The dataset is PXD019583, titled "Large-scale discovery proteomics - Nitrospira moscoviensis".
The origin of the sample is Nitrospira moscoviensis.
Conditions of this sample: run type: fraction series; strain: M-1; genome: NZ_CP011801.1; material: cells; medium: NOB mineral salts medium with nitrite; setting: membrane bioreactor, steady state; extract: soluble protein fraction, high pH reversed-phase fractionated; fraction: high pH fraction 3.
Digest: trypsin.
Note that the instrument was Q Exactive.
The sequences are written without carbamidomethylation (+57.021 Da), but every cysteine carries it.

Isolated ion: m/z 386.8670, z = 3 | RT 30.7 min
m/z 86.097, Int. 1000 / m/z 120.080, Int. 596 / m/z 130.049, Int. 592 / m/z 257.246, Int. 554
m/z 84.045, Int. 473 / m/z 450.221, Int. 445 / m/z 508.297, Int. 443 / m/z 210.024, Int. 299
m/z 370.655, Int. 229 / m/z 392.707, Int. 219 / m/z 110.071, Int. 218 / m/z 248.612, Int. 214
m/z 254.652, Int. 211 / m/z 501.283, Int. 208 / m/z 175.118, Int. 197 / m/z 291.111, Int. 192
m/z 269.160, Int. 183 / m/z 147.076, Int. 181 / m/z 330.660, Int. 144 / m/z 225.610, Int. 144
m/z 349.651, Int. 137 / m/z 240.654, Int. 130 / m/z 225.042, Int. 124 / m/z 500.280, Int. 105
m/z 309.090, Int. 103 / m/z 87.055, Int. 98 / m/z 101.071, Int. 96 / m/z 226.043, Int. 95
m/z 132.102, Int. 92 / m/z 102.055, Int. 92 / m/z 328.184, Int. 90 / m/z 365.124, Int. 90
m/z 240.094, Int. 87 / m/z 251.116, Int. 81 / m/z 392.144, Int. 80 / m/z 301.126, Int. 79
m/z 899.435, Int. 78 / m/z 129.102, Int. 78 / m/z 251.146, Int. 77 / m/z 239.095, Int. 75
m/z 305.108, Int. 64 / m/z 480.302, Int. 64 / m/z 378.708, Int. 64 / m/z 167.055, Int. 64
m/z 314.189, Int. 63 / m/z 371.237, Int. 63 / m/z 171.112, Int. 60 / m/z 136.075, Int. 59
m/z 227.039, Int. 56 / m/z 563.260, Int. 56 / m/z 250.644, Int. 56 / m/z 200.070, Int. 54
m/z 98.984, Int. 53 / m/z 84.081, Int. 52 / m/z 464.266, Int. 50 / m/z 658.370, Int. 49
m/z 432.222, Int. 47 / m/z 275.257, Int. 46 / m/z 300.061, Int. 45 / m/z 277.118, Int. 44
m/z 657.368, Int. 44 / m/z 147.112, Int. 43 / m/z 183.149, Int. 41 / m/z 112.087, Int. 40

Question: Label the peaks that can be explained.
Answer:
147.08 y1 +Q
371.24 b3 +RLT
508.30 b4 +H
254.65 b4(2+)
328.18 b5(2+) +F
392.71 b6(2+) +E
899.44 b7 +D
450.22 b7(2+)
130.05 y1-NH3
480.30 a4
277.12 int FE
392.14 int FED
84.05 imm E-H2O
86.10 imm L/I
101.07 imm Q
102.06 imm E
110.07 imm H
112.09 imm R-NH3
120.08 imm F

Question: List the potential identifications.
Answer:
#1 RLTHFEDIQ [firm, 99%]

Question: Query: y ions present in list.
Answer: y1.

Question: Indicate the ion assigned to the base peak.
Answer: The peak at m/z 86.097 comes from imm L/I, that is, the immonium ion of leucine or isoleucine.

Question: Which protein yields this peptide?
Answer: Putative Carbohydrate/purine kinase, PfkB family (NITMOv2_3689, A0A0K2GGL4), residues 296 to 304.

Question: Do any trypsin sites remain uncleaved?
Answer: The missed-cleavage count is 1, with no cut after R1.